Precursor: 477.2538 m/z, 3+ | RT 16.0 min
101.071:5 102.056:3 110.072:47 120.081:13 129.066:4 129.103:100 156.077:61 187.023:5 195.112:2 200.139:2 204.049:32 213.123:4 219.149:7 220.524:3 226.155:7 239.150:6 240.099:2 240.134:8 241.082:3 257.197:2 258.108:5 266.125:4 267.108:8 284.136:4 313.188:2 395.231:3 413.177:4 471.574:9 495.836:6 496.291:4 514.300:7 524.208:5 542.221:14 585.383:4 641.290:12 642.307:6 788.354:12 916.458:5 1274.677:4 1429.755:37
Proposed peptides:
#1 KEQKKFVEEQH - 0.99
PTMs: none | Monoisotopic mass: 1428.7361 Da | Error: +2.4 ppm | Share of listed intensity explained: 60% | Stretches of unproven order: K1-K4
Ion assignments:
mz,ion
156.077,y(1)
284.136,y(2)
413.177,y(3)
542.221,y(4)
641.290,y(5)
788.354,y(6)
916.458,y(7)
514.300,b(4)
395.231,b(6)++
1274.677,b(10)
266.125,y(2)-H2O
267.108,y(2)-NH3
524.208,y(4)-H2O
240.134,b(2)-H2O
496.291,b(4)-H2O
313.188,b(5)-NH3++
471.574,parent-NH3+++
1429.755,parent
240.099,int. EQ-H2O
257.197,int. KK
258.108,int. EQ
101.071,imm Q
102.056,imm E
110.072,imm H
120.081,imm F

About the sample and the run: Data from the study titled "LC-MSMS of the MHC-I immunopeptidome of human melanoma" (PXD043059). Species: Homo sapiens. The sample: extract: MHC class I immunoprecipitated peptides. Keep in mind that nobody digested this sample with a protease before measuring it. Instrument | orbitrap.